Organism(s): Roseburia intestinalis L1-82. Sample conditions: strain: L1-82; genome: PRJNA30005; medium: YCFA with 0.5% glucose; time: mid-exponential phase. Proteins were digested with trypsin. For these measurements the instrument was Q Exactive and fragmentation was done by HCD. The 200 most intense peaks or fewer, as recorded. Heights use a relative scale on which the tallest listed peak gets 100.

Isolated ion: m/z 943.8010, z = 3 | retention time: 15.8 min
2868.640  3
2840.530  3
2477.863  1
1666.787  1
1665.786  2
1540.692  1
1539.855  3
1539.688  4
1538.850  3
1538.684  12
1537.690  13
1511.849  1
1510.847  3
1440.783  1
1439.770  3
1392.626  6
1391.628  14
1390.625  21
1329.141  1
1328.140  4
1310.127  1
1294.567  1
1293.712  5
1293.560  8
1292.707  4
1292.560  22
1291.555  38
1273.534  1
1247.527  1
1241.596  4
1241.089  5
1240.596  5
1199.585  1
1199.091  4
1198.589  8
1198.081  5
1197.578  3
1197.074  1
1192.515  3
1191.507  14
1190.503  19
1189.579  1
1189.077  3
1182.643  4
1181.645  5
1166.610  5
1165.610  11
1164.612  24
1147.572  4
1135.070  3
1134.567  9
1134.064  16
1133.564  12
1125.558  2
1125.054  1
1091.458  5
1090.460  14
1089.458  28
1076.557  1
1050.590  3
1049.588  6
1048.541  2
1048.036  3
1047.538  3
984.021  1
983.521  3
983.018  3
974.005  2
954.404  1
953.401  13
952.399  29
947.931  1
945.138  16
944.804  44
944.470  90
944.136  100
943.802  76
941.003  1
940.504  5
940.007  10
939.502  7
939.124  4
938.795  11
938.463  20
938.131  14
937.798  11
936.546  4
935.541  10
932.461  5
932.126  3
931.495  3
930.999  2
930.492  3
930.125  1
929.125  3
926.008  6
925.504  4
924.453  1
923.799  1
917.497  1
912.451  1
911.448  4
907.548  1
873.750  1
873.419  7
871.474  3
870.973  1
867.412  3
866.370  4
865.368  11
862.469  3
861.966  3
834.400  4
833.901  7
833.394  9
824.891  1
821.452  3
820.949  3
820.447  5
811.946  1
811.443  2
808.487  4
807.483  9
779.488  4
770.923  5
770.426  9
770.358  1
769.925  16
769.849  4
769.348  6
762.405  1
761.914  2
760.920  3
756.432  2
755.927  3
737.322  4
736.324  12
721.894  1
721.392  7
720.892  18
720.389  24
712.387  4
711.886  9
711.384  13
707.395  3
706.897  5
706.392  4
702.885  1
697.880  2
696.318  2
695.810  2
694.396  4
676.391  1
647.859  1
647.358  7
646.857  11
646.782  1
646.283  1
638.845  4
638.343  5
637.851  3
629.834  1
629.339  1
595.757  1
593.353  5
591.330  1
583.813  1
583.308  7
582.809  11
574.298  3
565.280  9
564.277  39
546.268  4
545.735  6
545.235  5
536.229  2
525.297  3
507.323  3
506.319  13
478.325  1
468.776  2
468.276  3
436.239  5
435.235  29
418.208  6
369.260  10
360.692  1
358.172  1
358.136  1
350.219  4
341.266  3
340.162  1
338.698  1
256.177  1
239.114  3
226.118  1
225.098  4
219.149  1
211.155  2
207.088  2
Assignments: 435.235 = y3 +PYR; 564.277 = y4 +E; 736.324 = y6 +GD; 865.368 = y7 +E; 952.399 = y8 +S; 1089.458 = y9 +H; 545.235 = y9++; 1190.503 = y10 +T; 595.757 = y10++; 1291.555 = y11 +T; 646.283 = y11++; 1390.625 = y12 +V; 695.810 = y12++; 1537.690 = y13 +F; 769.348 = y13++; 1665.786 = y14 +K; 833.394 = y14++; 947.931 = y16++ +ND; 256.177 = b2 +RV; 369.260 = b3 +I; 506.319 = b4 +H; 593.353 = b5 +S; 694.396 = b6 +T; 807.483 = b7 +L; 935.541 = b8 +Q; 468.276 = b8++; 1049.588 = b9 +N; 525.297 = b9++; 1164.612 = b10 +D; 582.809 = b10++; 1292.707 = b11 +K; 646.857 = b11++; 1439.770 = b12 +F; 720.389 = b12++; 1538.850 = b13 +V; 769.925 = b13++; 820.447 = b14++ +T; 870.973 = b15++ +T; 939.502 = b16++ +H; 983.018 = b17++ +S; 1047.538 = b18++ +E; 1133.564 = b20++ +GD; 1198.081 = b21++ +E; 1328.140 = b23++ +PY; 418.208 = y3-NH3; 546.268 = y4-H2O; 536.229 = y9-H2O++; 1273.534 = y11-H2O; 676.391 = b6-H2O; 338.698 = b6-H2O++; 574.298 = b10-NH3++; 637.851 = b11-H2O++; 638.343 = b11-NH3++; 711.384 = b12-H2O++; 760.920 = b13-H2O++; 811.443 = b14-H2O++; 861.966 = b15-H2O++; 930.492 = b16-H2O++; 974.005 = b17-H2O++; 1125.054 = b20-NH3++; 1189.077 = b21-H2O++; 341.266 = a3; 478.325 = a4; 779.488 = a7; 907.548 = a8; 1510.847 = a13; 937.798 = precursor-H2O+++; 943.802 = precursor+++; 207.088 = internal HS-H2O; 225.098 = internal HS; 239.114 = internal TH; 340.162 = internal TTH; 350.219 = internal VIH; 358.136 = internal QND; 358.172 = internal NDK; 436.239 = y3 isotope; 468.776 = b8++ isotope; 507.323 = b4 isotope; 545.735 = y9++ isotope; 565.280 = y4 isotope; 583.308 = b10++ isotope; 583.813 = b10++ 2nd isotope; 638.845 = b11-NH3++ isotope; 646.782 = y11++ isotope; 647.358 = b11++ isotope; 647.859 = b11++ 2nd isotope; 696.318 = y12++ isotope; 711.886 = b12-H2O++ isotope; 712.387 = b12-H2O++ 2nd isotope; 720.892 = b12++ isotope; 721.392 = b12++ 2nd isotope; 721.894 = b12++ 3rd isotope; 737.322 = y6 isotope; 769.849 = y13++ isotope; 770.358 = y13++ 2nd isotope; 770.426 = b13++ isotope; 770.923 = b13++ 2nd isotope; 808.487 = b7 isotope; 811.946 = b14-H2O++ isotope; 820.949 = b14++ isotope; 821.452 = b14++ 2nd isotope; 833.901 = y14++ isotope; 834.400 = y14++ 2nd isotope; 862.469 = b15-H2O++ isotope; 866.370 = y7 isotope; 930.999 = b16-H2O++ isotope; 931.495 = b16-H2O++ 2nd isotope; 936.546 = b8 isotope; 938.131 = precursor-H2O+++ isotope; 938.463 = precursor-H2O+++ 2nd isotope; 938.795 = precursor-H2O+++ 3rd isotope; 940.007 = b16++ isotope; 940.504 = b16++ 2nd isotope; 941.003 = b16++ 3rd isotope; 944.136 = precursor+++ isotope; 944.470 = precursor+++ 2nd isotope; 944.804 = precursor+++ 3rd isotope; 953.401 = y8 isotope; 954.404 = y8 2nd isotope; 983.521 = b17++ isotope; 984.021 = b17++ 2nd isotope; 1048.036 = b18++ isotope; 1048.541 = b18++ 2nd isotope; 1050.590 = b9 isotope; 1090.460 = y9 isotope; 1091.458 = y9 2nd isotope; 1125.558 = b20-NH3++ isotope; 1134.064 = b20++ isotope; 1134.567 = b20++ 2nd isotope; 1135.070 = b20++ 3rd isotope; 1165.610 = b10 isotope; 1166.610 = b10 2nd isotope; 1189.579 = b21-H2O++ isotope; 1191.507 = y10 isotope; 1192.515 = y10 2nd isotope; 1198.589 = b21++ isotope; 1199.091 = b21++ 2nd isotope; 1199.585 = b21++ 3rd isotope; 1292.560 = y11 isotope; 1293.560 = y11 2nd isotope; 1293.712 = b11 isotope; 1294.567 = y11 3rd isotope; 1391.628 = y12 isotope; 1392.626 = y12 2nd isotope; 1440.783 = b12 isotope; 1511.849 = a13 isotope; 1538.684 = y13 isotope; 1539.688 = y13 2nd isotope; 1539.855 = b13 isotope; 1540.692 = y13 3rd isotope; 1666.787 = y14 isotope
Best match: RVIHSTLQNDKFVTTHSEGDEPYR, probability 0.99
Elemental formula: C122H189N37O41
Precursor mass error: -1.1 ppm
Explained intensity: 90%
Backbone bonds with an ion: 20 of 23
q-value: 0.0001
Precursor neutral mass: 2828.381 Da